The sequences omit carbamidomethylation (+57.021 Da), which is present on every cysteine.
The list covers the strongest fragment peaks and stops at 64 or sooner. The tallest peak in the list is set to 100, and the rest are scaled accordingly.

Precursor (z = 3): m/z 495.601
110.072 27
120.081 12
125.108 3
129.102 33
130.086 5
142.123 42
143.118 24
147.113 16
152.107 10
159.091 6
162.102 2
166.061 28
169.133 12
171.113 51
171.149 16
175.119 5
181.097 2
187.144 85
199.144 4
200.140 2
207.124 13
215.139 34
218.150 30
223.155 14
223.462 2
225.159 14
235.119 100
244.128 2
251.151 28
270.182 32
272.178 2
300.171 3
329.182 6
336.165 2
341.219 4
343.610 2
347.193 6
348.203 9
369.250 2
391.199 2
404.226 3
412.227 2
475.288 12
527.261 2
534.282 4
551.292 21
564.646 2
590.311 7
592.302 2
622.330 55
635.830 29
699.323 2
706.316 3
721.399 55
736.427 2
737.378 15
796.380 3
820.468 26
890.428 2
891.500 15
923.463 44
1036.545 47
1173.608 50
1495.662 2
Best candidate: ITPHLWFDKEAK, 0.99
PTMs: none; Calculated monoisotopic mass: 1483.7823 Da; Intensity explained: 44%; Backbone bonds with an ion: 10 of 11; Protein: 3-demethylubiquinone-9 3-methyltransferase (NVIE_028870, A0A060HVT4); Protein positions: 9-20; Species: Nitrososphaera viennensis; Measured neutral mass: 1483.781 Da; Residues whose order the peaks leave open: I1-T2
Matched peaks:
187.14: a2
1173.61: y9
1036.55: y8
923.46: y7
215.14: b2
129.10: y1-H2O
218.15: y2
635.83: y10^2
110.07: imm H
147.11: y1
737.38: y6
120.08: imm F
475.29: y4
348.20: internal PHL
590.31: y5
329.18: y3-H2O
159.09: imm W
347.19: y3
130.09: y1-NH3
534.28: internal PHLW
796.38: internal PHLWFD
391.20: internal FDK
336.17: internal TPH
200.14: y2-H2O

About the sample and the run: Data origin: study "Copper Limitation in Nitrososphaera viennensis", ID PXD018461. The sample was taken from Nitrososphaera viennensis EN76. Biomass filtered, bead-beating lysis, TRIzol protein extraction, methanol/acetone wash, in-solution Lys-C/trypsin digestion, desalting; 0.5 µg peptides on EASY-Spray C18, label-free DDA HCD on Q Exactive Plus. Conditions of this sample: strain: EN76; material: cells; treatment: copper limitation (TETA chelator); time: 13 days; extract: TRIzol protein extract. Digestion enzyme: trypsin. Instrument: Q Exactive Plus. Fragments with a clear isotope pattern were recalculated as singly charged ions.